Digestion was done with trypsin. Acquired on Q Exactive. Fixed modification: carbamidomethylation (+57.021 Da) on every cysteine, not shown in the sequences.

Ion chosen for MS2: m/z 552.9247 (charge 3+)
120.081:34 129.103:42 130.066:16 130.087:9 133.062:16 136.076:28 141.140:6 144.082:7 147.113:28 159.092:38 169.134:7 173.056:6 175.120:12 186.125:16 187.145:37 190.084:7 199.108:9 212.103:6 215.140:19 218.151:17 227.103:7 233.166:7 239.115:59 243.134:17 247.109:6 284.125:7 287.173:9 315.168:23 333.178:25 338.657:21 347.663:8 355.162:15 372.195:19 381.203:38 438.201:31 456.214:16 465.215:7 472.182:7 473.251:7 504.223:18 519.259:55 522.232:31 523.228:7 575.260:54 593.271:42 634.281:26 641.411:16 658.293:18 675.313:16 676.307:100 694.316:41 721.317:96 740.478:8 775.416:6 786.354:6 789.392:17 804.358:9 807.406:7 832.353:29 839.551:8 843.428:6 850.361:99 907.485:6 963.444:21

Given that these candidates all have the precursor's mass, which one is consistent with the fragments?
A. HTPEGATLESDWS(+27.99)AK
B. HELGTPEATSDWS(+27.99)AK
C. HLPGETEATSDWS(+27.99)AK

The answer is A, HTPEGATLESDWS(+27.99)AK. For the b and y ions, the match counts are 15 for A, 6 for B and 6 for C.

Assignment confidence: high
Labelled peaks: {"129.103": "y1-H2O", "130.087": "y1-NH3", "147.113": "y1", "159.092": "imm(W)", "187.145": "TL-CO internal", "199.108": "TP internal", "215.140": "TL internal", "218.151": "y2", "227.103": "PE internal", "239.115": "b2", "243.134": "LE internal", "284.125": "PEG internal", "315.168": "y3-H2O", "333.178": "y3", "338.657": "b7-H2O²⁺", "347.663": "b7²⁺", "355.162": "PEGA internal", "456.214": "PEGAT internal", "465.215": "b4", "504.223": "b5-H2O", "519.259": "y4", "522.232": "b5", "575.260": "b6-H2O", "593.271": "b6", "634.281": "y5", "676.307": "b7-H2O", "694.316": "b7", "721.317": "y6", "789.392": "b8-H2O", "807.406": "b8", "832.353": "y7-H2O", "850.361": "y7", "963.444": "y8"}